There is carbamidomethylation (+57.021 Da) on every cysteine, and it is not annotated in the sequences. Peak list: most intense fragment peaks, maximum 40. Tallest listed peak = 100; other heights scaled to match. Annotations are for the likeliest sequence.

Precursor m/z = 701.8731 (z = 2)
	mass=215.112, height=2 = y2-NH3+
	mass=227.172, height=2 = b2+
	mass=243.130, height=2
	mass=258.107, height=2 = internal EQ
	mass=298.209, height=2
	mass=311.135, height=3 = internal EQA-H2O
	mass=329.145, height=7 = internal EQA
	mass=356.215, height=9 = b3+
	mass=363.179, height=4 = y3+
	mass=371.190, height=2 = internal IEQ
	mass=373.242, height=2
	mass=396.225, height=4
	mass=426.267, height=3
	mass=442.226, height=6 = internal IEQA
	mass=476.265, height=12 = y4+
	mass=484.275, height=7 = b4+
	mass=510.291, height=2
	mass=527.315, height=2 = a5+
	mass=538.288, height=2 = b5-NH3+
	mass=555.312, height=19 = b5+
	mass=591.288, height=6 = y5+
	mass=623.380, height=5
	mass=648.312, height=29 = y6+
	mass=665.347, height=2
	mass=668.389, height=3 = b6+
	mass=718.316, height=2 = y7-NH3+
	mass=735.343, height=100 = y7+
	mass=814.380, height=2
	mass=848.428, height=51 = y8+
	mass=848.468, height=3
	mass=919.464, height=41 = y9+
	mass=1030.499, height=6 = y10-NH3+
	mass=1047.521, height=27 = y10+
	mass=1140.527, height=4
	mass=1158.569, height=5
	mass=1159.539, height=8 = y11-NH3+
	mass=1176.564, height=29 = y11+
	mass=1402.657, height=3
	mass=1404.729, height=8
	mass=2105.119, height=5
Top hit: LIEQAISGDIMGR
Posterior probability: 0.99
Lower-ranked matches: -
PTMs: none
Formula: C59H103N17O20S
Backbone bonds with an ion: 9 of 12
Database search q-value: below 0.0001
Observed mass: 1401.732 Da
Order not fixed by the main ion series: M11-R13

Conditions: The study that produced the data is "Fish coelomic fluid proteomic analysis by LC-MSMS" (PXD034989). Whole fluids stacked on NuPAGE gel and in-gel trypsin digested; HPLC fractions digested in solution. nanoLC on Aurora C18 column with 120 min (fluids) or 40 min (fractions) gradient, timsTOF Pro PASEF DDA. Digestion: trypsin. The experiment used timsTOF Pro as its mass spectrometer.